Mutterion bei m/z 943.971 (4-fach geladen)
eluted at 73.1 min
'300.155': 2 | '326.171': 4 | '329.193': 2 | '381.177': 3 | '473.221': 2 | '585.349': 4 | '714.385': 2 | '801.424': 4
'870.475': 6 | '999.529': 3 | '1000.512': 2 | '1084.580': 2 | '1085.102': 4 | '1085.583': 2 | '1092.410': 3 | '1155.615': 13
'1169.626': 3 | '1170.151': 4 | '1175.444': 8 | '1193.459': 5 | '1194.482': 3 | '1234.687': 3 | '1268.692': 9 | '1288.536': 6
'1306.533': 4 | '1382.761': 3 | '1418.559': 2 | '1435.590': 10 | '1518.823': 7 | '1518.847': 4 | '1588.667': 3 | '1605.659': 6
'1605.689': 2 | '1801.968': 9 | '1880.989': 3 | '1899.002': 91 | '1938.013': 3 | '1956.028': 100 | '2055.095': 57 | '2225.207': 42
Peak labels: y3 +GPR 329.193, y6 +GAK 585.349, y7 +E 714.385, y9 +GV 870.475, y10 +E 999.529, y12 +GV 1155.615, y13 +L 1268.692, y15 +HL 1518.847, y18 +PAD 1801.968, y19 +P 1899.002, y20 +G 1956.028, y21 +V 2055.095, y22^2+ +I 1084.580, y23 +G 2225.207, y24^2+ +I 1169.626, b4 473.221, b10 1092.410, b11 +T 1193.459, b12 +I 1306.533, b13 +E 1435.590, b15 +IG 1605.689, y19-18 1880.989, y20-18 1938.013, b3-18 326.171, b11-18 1175.444, b12-18 1288.536, b13-17 1418.559, b15-17 1588.667, int. IEG 300.155, int. PPAD 381.177
Sequences that fit:
- ETIEGEM[Oxidation]NGDTIEIGIVGPPADHLLGVEGVEGAKGPR | 0.99
Modifications: oxidation on M7
Matched intensity: 92%
Backbone bonds with an ion: 19 of 36
Source protein: Proteasome subunit alpha type (SMACR_06755, A0A8S8ZT95)
Protein positions: 234-270
Order not shown by the fragments: E1-E4, G5-D10, P20-D22, H23-L24, G26-V27, G29-V30, G32-K34, G35-R37

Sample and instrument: Sample organism: Sordaria macrospora. The sample: strain: R19027 (wild type); genotype: wild type; genome: PRJNA391581; material: mycelium; time: 7 days; medium: BMM liquid medium; method: trypsin digestion, pH 8. Protease used: trypsin.